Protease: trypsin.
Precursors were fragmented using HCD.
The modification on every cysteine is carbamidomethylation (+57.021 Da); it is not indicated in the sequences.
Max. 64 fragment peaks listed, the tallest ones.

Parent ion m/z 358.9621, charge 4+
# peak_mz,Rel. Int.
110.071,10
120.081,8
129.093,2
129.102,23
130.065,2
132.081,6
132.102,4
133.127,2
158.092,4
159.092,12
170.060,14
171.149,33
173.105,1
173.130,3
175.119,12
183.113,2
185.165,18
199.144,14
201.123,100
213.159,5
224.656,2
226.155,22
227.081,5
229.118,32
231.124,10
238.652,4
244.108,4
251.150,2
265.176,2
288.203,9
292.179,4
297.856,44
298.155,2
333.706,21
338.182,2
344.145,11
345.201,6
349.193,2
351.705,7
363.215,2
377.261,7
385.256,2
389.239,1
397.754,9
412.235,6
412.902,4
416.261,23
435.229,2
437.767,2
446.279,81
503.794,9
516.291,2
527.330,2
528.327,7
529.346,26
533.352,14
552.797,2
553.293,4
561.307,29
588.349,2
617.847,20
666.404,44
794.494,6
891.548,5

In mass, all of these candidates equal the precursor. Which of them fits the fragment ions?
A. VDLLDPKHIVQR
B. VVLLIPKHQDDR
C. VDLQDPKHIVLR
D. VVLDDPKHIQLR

Final answer: D, VVLDDPKHIQLR.

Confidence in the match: 99%
Fragment ions: 110.07 imm(H) | 158.09 y1-NH3 | 171.15 a2 | 175.12 y1 | 185.17 int VL-CO | 199.14 b2 | 201.12 int LD-CO | 213.16 int VL | 226.16 int PK | 229.12 int LD | 251.15 int HI | 265.18 y4++ | 288.20 y2 | 297.86 y7+++ | 333.71 y5++ | 344.15 int LDD | 363.22 int PKH | 389.24 y6-NH3++ | 397.75 y6++ | 412.24 y10+++ | 416.26 y3 | 437.77 y7-NH3++ | 446.28 y7++ | 503.79 y8++ | 529.35 y4 | 552.80 y9-NH3++ | 561.31 y9++ | 617.85 y10++ | 666.40 y5 | 794.49 y6 | 891.55 y7